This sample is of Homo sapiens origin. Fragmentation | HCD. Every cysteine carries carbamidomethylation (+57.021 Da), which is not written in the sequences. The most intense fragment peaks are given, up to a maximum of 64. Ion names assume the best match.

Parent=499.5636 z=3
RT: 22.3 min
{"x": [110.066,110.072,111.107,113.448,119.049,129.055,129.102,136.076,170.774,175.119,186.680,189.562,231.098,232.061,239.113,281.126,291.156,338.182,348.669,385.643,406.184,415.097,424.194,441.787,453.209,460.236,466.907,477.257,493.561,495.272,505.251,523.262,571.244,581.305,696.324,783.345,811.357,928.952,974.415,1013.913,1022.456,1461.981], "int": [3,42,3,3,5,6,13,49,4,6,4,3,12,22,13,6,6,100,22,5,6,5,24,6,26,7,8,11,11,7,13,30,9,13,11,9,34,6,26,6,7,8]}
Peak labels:
175.119 → y1
338.182 → y2
453.209 → y3
581.305 → y4
291.156 → y4^2
696.324 → y5
348.669 → y5^2
811.357 → y6
406.184 → y6^2
974.415 → y7
239.113 → b2
424.194 → b4
523.262 → b5
505.251 → b5-H2O
783.345 → b7-H2O
571.244 → b10-H2O^2
493.561 → precursor-H2O^3
110.072 → immonium H
136.076 → immonium Y
Sequence: HTGQVYDDKDYR (confident, 99%)
Modified residues: none
Molecular formula: C64H93N19O23
Theoretical neutral mass: 1495.6692 Da
Precursor mass error: -0.1 ppm
Intensity explained: 74%
Backbone bonds with an ion: 9 of 11
Protein match: NADH dehydrogenase [ubiquinone] iron-sulfur protein 6, mitochondrial (NDUFS6, O75380)
Precursor neutral mass: 1495.669 Da